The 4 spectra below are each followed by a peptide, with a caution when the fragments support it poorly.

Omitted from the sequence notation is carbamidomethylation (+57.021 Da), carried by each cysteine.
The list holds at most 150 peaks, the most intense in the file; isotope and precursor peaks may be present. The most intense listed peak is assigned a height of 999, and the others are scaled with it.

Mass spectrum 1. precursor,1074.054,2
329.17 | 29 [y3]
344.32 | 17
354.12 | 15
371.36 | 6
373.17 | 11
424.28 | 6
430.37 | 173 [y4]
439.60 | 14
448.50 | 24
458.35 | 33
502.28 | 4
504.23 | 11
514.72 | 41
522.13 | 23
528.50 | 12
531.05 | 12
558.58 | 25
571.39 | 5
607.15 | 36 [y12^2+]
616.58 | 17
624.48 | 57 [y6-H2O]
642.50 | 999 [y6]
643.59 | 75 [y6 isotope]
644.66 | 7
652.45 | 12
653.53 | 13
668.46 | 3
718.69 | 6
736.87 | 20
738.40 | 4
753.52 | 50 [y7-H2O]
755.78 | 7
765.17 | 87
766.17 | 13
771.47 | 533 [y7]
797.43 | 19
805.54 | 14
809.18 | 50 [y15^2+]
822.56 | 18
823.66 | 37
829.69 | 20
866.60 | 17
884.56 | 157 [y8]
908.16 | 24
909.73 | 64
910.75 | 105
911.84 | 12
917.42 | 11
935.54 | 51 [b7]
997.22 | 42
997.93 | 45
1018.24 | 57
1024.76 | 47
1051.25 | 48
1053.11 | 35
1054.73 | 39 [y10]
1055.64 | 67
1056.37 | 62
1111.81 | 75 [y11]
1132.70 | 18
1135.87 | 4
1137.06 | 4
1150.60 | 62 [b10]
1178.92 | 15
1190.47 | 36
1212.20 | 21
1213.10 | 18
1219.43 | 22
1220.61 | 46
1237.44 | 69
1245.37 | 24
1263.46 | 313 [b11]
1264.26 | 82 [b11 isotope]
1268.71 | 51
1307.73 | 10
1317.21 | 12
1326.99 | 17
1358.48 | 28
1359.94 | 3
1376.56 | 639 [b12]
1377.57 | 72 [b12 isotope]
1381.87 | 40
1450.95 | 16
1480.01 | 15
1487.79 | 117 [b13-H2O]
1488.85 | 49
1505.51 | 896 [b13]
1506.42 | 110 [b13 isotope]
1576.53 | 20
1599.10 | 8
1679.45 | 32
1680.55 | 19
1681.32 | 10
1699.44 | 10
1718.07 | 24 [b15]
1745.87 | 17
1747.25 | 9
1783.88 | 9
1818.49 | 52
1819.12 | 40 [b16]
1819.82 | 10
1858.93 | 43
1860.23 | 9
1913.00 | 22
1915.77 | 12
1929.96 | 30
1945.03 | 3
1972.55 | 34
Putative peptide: [+42.0106]-FLEVQYLTGGLIEPDTPGR
Probability: 90%
Modified residues: acetylation on the N-terminus
Theoretical neutral mass: 2146.0946 Da
From protein: Plectin (PLEC, Q15149)
Location: 4524-4542
Precursor neutral mass: 2146.093 Da

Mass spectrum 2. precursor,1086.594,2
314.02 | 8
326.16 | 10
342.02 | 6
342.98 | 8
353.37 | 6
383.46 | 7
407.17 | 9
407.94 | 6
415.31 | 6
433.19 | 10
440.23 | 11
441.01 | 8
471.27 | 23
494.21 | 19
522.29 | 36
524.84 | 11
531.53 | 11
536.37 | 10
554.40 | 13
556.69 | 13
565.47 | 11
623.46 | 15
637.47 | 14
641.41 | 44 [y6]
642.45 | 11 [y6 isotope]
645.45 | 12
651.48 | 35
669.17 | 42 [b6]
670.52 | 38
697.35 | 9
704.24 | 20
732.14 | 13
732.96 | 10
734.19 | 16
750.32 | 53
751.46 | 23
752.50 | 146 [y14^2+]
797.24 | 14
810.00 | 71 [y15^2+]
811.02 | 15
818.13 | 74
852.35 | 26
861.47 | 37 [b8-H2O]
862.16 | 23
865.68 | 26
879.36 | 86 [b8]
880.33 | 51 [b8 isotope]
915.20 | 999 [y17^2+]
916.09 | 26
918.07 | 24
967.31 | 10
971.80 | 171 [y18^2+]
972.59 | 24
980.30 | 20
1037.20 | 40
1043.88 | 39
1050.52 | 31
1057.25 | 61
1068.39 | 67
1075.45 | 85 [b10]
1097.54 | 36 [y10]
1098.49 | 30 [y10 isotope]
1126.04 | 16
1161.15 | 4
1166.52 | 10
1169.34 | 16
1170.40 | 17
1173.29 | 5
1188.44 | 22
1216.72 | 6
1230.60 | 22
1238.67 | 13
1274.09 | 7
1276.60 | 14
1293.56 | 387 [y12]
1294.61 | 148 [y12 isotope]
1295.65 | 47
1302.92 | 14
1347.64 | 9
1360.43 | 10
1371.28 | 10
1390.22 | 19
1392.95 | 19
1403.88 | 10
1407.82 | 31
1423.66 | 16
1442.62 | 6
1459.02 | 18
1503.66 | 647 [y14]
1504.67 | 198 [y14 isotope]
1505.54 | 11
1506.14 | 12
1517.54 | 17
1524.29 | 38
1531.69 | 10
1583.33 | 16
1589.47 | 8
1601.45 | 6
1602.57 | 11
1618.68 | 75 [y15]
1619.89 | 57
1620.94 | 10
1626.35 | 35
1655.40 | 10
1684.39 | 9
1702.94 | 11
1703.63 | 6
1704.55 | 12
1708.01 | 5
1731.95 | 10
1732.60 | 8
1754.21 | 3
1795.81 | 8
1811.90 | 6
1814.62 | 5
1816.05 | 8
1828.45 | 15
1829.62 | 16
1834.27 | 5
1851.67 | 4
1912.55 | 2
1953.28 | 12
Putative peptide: SE[+14.0157]LPLDPLPVPTEEGNPLLK
Probability: 40%
Precursor neutral mass: 2171.173 Da

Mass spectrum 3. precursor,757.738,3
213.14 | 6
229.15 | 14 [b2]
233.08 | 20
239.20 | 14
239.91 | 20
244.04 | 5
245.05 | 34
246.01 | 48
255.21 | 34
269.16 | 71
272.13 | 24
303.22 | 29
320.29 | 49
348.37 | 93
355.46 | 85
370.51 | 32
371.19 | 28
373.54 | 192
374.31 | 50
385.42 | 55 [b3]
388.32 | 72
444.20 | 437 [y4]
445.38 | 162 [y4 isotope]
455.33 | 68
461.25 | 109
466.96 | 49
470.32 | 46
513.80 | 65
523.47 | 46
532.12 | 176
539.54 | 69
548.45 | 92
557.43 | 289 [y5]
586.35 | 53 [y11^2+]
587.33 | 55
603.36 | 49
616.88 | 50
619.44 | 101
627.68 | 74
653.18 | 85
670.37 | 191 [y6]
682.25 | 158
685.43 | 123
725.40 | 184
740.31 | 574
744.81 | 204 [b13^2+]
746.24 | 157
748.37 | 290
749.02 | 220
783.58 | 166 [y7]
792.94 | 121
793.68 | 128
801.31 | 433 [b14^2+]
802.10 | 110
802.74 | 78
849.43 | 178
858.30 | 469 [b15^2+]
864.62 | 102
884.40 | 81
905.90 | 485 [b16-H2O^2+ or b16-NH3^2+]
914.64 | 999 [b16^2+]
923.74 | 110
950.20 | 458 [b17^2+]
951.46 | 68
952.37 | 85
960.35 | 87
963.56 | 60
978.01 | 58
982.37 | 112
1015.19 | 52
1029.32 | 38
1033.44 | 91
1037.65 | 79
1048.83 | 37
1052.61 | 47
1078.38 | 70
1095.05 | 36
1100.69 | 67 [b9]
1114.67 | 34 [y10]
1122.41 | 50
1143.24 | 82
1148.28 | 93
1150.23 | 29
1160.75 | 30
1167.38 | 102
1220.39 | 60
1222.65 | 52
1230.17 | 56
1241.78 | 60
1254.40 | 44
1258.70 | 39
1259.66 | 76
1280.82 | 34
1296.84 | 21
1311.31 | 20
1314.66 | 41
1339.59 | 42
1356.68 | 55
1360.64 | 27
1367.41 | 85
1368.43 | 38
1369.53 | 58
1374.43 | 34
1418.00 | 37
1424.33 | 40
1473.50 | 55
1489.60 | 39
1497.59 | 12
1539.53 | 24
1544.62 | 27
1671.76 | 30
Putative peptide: IDRIE[+14.0157]ESDQGPYAIILAPTR
Probability: 30%
Competing matches: ID[+14.0157]RIEESDQGPYAIILAPTR [25%]; IDRIEE[+14.0157]SDQGPYAIILAPTR [15%]; IDR[+14.0157]IEESDQGPYAIILAPTR [5%]
The peaks do not settle the modification site.
Precursor neutral mass: 2270.192 Da

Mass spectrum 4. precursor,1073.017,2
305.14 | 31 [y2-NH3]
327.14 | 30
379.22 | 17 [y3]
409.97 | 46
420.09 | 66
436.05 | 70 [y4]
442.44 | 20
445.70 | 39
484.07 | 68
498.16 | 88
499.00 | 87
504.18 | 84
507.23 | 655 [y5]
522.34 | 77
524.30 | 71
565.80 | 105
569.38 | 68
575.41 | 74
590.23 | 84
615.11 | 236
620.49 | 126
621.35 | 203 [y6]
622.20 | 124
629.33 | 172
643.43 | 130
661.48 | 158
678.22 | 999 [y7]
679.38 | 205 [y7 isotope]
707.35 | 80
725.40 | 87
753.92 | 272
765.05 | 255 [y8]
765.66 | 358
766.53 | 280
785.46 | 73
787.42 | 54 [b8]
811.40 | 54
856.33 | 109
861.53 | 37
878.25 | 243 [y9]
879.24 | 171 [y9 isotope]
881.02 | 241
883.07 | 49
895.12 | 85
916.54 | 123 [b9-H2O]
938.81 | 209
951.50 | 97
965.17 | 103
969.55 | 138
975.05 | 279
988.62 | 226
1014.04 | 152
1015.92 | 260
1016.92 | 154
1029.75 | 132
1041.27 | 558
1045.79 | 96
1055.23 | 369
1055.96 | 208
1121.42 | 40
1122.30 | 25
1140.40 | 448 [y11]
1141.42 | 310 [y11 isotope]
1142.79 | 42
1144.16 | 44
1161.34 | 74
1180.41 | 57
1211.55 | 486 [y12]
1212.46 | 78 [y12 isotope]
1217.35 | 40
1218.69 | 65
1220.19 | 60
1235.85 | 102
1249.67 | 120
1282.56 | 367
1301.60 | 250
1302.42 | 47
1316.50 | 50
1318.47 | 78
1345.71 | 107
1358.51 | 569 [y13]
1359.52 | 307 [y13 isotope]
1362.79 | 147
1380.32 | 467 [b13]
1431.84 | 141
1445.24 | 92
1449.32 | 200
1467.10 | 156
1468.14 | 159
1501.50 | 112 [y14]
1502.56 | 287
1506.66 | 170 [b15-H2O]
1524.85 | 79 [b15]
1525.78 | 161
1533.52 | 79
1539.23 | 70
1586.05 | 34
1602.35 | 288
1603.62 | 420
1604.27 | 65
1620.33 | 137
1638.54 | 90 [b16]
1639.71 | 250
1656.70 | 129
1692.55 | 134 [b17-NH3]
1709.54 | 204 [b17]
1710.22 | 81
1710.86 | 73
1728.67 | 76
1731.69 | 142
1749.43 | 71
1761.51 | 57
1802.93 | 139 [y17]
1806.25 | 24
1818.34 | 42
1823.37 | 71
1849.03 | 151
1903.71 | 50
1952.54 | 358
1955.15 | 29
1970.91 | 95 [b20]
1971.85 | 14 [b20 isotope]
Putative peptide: AGTLSITE[+14.0157]FADM[+15.9949]LSGNAGGFR
Probability: 90%
Modified residues: methylation on E8 and oxidation on M12
Theoretical neutral mass: 2144.0208 Da
From protein: Plectin (PLEC, Q15149)
Location: 4361-4381
Precursor neutral mass: 2144.019 Da

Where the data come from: Sample source (organism): Homo sapiens. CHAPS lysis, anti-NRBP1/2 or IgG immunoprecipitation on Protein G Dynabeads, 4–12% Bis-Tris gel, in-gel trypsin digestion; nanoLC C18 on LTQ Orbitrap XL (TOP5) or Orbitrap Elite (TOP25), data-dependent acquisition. The digestion used trypsin. Expect fragment mass errors of up to 0.5 m/z.